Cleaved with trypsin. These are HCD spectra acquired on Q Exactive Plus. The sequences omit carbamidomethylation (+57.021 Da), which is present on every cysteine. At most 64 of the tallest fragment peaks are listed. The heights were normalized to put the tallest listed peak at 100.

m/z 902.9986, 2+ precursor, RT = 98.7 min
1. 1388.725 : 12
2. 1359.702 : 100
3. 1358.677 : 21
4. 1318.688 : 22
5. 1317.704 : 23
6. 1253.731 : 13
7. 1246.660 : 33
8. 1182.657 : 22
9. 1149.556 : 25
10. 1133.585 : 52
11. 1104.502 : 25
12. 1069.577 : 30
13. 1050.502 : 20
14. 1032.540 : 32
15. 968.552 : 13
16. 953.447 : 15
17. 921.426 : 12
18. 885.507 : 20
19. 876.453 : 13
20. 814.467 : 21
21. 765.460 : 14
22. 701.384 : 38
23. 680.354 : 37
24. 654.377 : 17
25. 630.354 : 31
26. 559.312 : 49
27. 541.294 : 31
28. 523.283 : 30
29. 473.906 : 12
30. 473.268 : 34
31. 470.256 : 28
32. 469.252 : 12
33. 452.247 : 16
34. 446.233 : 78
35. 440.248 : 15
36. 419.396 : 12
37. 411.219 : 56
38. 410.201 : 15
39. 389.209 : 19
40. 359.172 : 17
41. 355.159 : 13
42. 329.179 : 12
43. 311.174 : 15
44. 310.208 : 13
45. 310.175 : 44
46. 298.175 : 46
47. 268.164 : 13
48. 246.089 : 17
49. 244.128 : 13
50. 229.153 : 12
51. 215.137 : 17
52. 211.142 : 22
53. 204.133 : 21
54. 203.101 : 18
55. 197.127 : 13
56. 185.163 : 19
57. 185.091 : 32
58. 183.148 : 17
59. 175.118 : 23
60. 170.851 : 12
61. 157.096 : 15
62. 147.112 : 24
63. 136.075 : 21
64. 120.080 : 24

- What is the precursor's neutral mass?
  It comes to 1803.983 Da, via (m/z − 1.00728) × 2.

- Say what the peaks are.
  y1+ +K 147.112, y2+ +G 204.133, y5+ +GGA 389.209, y6+ +G 446.233, y8+ +AI 630.354, y9+ +A 701.384, y10+ +L 814.467, y11+ +A 885.507, y12+ +M(ox) 1032.540, y13+ +T 1133.585, y15+ +AL 1317.704, y16+ +A 1388.725, b2+ +TT 203.101, b6+ 559.312, b13+ 1246.660, b2-H2O+ 185.091, b3-H2O+ 298.175, b5-H2O+ 470.256, b6-H2O+ 541.294, b7-H2O+ 654.377, b13-CH4SO+ 1182.657, TAA internal 244.128

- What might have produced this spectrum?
  TTLTAALTM(ox)ALAAIGGGAGK - near certain, 99%

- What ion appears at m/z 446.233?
  What appears at m/z 446.233 is y6+, namely the last 6 residues (GGGAGK), charge 1+.